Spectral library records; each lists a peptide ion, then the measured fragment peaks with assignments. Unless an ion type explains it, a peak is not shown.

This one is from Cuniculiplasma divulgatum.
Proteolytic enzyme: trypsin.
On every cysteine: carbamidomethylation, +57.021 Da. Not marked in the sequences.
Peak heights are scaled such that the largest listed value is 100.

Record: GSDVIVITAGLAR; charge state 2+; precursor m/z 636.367
242.074;16 [b(3)-H2O]
260.084;26 [b(3)]
331.158;24 [a(4)]
359.151;30 [b(4)]
416.254;24 [y(4)]
472.240;39 [b(5)]
487.294;22 [y(5)]
571.307;26 [b(6)]
588.350;42 [y(6)]
701.430;78 [y(7)]
800.501;92 [y(8)]
913.585;79 [y(9)]
1271.733;100 [prec]
Posterior probability: 0.99